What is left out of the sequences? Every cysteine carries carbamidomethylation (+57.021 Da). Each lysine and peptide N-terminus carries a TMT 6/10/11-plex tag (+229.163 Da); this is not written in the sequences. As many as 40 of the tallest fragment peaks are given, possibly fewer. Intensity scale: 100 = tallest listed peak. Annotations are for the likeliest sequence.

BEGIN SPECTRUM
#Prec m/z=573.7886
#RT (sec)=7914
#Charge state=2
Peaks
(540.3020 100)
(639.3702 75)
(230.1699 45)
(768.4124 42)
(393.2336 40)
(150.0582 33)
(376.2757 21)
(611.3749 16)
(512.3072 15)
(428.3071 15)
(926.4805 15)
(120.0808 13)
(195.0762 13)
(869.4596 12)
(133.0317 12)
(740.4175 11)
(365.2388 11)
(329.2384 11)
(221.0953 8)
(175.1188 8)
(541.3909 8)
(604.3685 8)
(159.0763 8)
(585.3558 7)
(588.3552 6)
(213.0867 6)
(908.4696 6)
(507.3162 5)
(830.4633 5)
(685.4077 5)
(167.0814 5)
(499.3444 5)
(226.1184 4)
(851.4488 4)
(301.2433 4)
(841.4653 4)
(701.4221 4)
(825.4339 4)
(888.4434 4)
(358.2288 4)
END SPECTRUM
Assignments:
immonium F 120.0808
y1 150.0582
internal TG 159.0763
y2 221.0953
intact tag 230.1699
a1 365.2388
b1 393.2336
a2 512.3072
b2 540.3020
a3 611.3749
b3 639.3702
a4 740.4175
b4 768.4124
a5 841.4653
b5-H2O 851.4488
b5 869.4596
b6-H2O 908.4696
b6 926.4805
Putative IDs:
1. YFVETGAM	99%
Mods: only the fixed ones; Matched intensity: 74%; Backbone bonds with an ion: 7 of 7; Specificity: one end was not made by the enzyme; Residues whose order the peaks leave open: none

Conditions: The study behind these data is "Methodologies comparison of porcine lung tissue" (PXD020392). This sample is of Sus scrofa domesticus origin. Sample conditions: material: lung tissue; tmt mix: control and hydrogen sulfide inhalation lung samples; fraction: fraction 4. The sample was digested using trypsin. How were the spectra acquired? On Orbitrap Fusion Lumos, using HCD.